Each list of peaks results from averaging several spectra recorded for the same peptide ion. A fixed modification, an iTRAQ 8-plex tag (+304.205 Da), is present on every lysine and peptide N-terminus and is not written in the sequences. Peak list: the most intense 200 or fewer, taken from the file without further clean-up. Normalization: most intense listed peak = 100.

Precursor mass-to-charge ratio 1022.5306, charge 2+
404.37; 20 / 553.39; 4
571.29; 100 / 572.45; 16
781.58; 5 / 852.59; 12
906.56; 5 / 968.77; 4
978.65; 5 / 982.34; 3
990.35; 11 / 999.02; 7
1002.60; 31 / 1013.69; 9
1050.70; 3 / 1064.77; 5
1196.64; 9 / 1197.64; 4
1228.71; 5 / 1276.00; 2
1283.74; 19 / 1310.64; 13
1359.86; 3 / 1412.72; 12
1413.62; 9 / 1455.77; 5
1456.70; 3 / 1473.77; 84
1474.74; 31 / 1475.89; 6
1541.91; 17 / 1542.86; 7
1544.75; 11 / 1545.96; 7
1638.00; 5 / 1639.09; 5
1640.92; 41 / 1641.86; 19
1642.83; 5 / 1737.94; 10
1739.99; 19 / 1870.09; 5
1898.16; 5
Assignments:
* 571.29 = y5
* 1196.64 = y10
* 1283.74 = y11
* 1412.72 = y12
* 1541.91 = y13
* 1640.92 = y14
* 404.37 = b1
* 1473.77 = b10
* 1544.75 = b11
* 1870.09 = b14
* 553.39 = y5-18
* 781.58 = y7-18
* 978.65 = b6-17
* 1064.77 = b7-18
* 1228.71 = b8-17
* 1455.77 = b10-18
* 1013.69 = parent-18^2
* 572.45 = y5 13C
* 1197.64 = y10 13C
* 1413.62 = y12 13C
* 1456.70 = b10-18 13C
* 1474.74 = b10 13C
* 1542.86 = y13 13C
Candidate sequences: {"VVEESFSYLDAPVER": "99%"}
Modified residues: only the fixed ones
Monoisotopic mass: 2043.0467 Da
Organism: Arabidopsis thaliana

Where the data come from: The analysed material came from Arabidopsis thaliana. Precursor fragmentation: CID. Fragments were measured at unit resolution, so match them within 0.5 m/z.